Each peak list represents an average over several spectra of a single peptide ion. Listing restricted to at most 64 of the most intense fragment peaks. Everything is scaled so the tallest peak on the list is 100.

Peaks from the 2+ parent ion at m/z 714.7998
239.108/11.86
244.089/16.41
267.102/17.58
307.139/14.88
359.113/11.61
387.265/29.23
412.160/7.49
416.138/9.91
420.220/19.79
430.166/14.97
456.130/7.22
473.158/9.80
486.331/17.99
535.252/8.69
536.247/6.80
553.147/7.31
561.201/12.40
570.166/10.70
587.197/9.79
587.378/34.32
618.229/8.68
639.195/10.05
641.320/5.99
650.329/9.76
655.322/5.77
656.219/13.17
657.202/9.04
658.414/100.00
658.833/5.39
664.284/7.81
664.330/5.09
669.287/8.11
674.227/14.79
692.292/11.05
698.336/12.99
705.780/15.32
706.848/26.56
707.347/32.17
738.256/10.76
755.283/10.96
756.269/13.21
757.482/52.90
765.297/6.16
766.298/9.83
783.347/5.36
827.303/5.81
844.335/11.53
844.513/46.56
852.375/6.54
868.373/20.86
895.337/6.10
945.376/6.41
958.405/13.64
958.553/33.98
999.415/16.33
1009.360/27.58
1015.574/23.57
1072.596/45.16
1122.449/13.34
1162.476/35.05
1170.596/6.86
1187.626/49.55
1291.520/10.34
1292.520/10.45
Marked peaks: y2 +C(cam)K at 307.139, y3 +L at 420.220, y4 +D at 535.252, y5 +E at 664.284, y7 +GF at 868.373, y8 +M at 999.415, y9 +Y at 1162.476, y10 +E at 1291.520, b2 +HE at 267.102, b3 +Y at 430.166, b4 +M at 561.201, b5 +G at 618.229, b6 +F at 765.297, b8 +ED at 1009.360, b9 +L at 1122.449, b3-18 at 412.160, a2 at 239.108, prec-18^2+ at 705.780, y10 isotope at 1292.520
Rank 1: HEYMGFEDLC(cam)K (secure)
Modified residues: carbamidomethylation on C10 | Formula: C62H89N15O20S2 | Calculated mass: 1427.5850 Da | Intensity explained: 26% | Backbone bonds with an ion: 9 of 10 | Order not shown by the fragments: C10-K11

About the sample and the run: Organism: Zea mays. Fragmentation technique: CID.